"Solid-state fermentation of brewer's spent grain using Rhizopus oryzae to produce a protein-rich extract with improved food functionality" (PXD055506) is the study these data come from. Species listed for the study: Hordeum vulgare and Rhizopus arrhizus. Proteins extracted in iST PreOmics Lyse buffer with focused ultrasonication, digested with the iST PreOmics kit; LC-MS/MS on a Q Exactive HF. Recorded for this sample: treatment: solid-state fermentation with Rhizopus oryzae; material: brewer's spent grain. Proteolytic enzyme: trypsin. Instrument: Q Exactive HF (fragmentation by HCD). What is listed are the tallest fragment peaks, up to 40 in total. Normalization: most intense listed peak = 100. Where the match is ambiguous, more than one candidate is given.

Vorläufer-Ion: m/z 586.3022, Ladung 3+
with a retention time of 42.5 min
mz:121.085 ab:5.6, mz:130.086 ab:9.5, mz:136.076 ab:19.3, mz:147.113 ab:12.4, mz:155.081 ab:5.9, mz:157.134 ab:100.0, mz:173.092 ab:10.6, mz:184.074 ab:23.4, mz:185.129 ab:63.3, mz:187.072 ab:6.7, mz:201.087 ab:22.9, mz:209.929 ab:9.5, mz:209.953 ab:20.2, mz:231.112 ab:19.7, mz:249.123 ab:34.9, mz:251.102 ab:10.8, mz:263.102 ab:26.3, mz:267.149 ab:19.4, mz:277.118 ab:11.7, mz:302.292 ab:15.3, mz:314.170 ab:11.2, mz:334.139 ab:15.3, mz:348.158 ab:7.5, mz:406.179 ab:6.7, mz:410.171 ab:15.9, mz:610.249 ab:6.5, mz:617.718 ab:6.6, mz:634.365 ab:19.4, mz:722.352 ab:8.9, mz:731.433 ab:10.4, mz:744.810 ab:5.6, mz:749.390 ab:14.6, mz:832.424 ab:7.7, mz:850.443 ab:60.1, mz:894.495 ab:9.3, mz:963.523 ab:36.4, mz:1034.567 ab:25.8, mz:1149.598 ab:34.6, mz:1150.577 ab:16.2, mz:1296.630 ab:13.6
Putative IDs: {"LAEFFDAITDRPSFK": 0.99}
Formula: C82H121N19O24; Monoisotopic mass: 1755.8832 Da; Cleavages seen: 9 of 14; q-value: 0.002; Protein match: Glutathione S-transferase (G6F51_003501, A0A9P6YHP7); Location: 191-205; Protein's organism: Rhizopus oryzae
Fragment annotation: 130.086 y1-NH3 | 147.113 y1 | 157.134 a2 | 173.092 int AE-CO | 185.129 b2 | 187.072 int DA | 201.087 int AE | 249.123 int EF-CO | 263.102 int FD | 277.118 int EF | 314.170 b3 | 334.139 int FDA | 348.158 int AEF | 410.171 int FFD | 634.365 y5 | 749.390 y6 | 832.424 y7-H2O | 850.443 y7 | 963.523 y8 | 1034.567 y9 | 1149.598 y10